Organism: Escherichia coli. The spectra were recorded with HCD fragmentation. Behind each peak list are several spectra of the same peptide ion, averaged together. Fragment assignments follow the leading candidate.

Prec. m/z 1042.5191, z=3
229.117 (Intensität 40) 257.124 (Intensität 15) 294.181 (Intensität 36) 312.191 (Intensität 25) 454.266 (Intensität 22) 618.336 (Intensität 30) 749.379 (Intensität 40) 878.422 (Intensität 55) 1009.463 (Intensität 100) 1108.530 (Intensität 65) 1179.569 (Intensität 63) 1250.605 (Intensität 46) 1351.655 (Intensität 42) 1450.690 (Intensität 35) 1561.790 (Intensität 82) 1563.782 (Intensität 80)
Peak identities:
229.117,b2
257.124,int. GAQ
294.181,int. PLT-H2O
312.191,int. PLT
454.266,int. PLTAA
618.336,y5
749.379,y6
878.422,y7
1009.463,y8
1108.530,y9
1179.569,y10
1250.605,y11
1351.655,y12
1561.790,y14
Peptide call: DLAN[Deamidated]ALDTSHGVGAQLPLTAAVMEMMQALR
Confidence: 0.90
Alternative assignments: none
Modifications: deamidation on N4
Calculated mass: 3124.5355 Da
Matched intensity: 85%
Backbone bonds with an ion: 10 of 29
Protein match: 2-hydroxy-3-oxopropionate reductase (garR, P0ABQ2)
Location: 239-268
Residues whose order the peaks leave open: D1-L2, A3-L16, P17-L18, M26-R30